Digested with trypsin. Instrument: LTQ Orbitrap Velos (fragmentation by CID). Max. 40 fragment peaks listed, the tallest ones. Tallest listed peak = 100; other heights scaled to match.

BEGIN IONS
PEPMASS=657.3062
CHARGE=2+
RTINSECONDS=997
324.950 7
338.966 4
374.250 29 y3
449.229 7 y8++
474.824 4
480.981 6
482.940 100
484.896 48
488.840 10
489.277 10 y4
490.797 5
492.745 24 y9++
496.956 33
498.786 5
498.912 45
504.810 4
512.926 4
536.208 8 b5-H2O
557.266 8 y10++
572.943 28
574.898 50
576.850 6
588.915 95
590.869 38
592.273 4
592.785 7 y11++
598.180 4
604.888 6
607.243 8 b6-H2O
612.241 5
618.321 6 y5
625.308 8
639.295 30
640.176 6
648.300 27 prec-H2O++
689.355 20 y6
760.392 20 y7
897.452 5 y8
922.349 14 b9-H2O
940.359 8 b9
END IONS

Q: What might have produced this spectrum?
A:
1. EAESHAAEDKAR (0.99)

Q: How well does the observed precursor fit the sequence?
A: That is an error of -2.2 ppm, since the calculated m/z is 657.3077.

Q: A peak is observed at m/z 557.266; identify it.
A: It is y10++ at m/z 557.266: the last 10 residues (ESHAAEDKAR), charge 2+.

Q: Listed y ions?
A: y3, y4, y5, y6, y7, y8, y9, y10 and y11.

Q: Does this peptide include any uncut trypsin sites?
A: 1 in total, after K10.